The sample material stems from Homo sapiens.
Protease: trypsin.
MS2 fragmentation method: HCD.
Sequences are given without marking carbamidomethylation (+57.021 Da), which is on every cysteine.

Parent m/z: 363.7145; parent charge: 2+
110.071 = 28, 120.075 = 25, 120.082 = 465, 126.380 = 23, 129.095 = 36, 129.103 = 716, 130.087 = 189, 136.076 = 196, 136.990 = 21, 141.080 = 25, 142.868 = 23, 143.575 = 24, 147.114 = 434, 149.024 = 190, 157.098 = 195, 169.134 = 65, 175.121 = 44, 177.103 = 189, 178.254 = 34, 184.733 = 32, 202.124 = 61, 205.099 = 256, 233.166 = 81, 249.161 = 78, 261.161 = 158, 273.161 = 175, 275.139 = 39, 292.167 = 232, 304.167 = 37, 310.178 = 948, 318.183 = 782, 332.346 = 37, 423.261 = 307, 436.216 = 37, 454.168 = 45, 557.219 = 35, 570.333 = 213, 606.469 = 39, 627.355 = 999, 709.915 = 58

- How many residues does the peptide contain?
  Residues: 6.

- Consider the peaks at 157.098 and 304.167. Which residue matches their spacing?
  Gap of 147.069 observed, consistent with residue mass 147.068 for phenylalanine (F).

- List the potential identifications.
  VGFLYK (98%)

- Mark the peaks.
  627.355: y5
310.178: y2
318.183: internal GFL
129.103: a2
120.082: Imm-F
147.114: y1
423.261: y3
205.099: internal GF
292.167: y2-18
570.333: y4
136.076: Imm-Y
157.098: b2
177.103: internal GF-28
130.087: y1-17
261.161: internal FL
233.166: internal FL-28
304.167: b3

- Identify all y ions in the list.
  y1, y2, y3, y4 and y5.

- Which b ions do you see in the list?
  b2 and b3.

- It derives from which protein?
  Arf-GAP with SH3 domain, ANK repeat and PH domain-containing protein 3 (ASAP3, Q8TDY4), residues 306 to 311.